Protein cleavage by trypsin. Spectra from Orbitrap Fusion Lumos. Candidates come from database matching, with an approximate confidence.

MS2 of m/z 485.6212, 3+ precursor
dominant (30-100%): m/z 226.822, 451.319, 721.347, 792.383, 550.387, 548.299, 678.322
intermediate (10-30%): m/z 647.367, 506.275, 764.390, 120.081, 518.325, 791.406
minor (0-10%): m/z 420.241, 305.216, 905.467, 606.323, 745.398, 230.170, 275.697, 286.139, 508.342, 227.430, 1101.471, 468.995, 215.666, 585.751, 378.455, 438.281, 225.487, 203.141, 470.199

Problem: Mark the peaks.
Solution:
275.697,y2++
305.216,whole tag
420.241,b1
451.319,y1
550.387,y2
606.323,b2
721.347,b3
764.390,a4
792.383,b4
905.467,b5

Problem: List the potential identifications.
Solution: [TMTpro]-DWDALVK[TMTpro]
Confidence in the match: 0.99

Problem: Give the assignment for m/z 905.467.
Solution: m/z 905.467 is identified as b5, representing the first 5 residues (DWDAL), charge 1+.

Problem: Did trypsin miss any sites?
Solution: Missed cleavages: none.